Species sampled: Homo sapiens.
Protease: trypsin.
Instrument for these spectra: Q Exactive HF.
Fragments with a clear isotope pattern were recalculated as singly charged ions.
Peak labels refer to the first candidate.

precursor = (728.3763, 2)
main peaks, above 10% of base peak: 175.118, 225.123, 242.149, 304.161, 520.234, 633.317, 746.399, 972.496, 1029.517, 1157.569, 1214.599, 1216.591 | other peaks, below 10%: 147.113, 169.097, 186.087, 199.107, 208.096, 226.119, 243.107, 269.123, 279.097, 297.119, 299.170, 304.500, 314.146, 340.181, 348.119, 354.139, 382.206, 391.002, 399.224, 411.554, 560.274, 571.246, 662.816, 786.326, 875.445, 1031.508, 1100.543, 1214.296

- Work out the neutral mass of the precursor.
  Computed: 1454.738 Da. Method: (m/z − 1.00728) × 2.

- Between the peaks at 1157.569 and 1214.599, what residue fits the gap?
  The separation is 57.030, consistent with glycine (G) at residue mass 57.021.

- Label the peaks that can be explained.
  175.118: y1 +R, 304.161: y2 +E, 520.234: y4 +SE, 633.317: y5 +I, 746.399: y6 +L, 875.445: y7 +E, 972.496: y8 +P, 1029.517: y9 +G, 1100.543: y10 +A, 1157.569: y11 +G, 1214.599: y12 +G, 242.149: b2 +LQ, 299.170: b3 +G, 225.123: b2-NH3, 186.087: internal-QG, 226.119: internal-AGP, 243.107: internal-QGG, 314.146: internal-QGGA

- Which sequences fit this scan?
  LQGGAGPELISEER (99%)

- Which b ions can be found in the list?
  b2 and b3.